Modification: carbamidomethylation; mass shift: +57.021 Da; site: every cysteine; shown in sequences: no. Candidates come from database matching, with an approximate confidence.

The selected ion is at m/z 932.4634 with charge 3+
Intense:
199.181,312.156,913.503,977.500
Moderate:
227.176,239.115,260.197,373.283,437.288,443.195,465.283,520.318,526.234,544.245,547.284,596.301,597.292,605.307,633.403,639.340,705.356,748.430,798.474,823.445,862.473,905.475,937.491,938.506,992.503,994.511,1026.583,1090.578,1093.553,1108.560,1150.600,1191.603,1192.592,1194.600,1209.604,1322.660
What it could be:
1. SPLLGTRCDIQMTQTTSSLSASLGDR: very likely, 90%
Modifications: only the fixed ones | Elemental formula: C113H195N35O43S2 | Monoisotopic mass: 2794.3589 Da | Intensity explained: 17% | Backbone bonds with an ion: 7 of 25
What each peak is:
547.284  y5
705.356  y7
905.475  y9
992.503  y10
1093.553  y11
1194.600  y12
1322.660  y13

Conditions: The protease here was trypsin. Fragmentation: HCD; instrument: Q Exactive HF.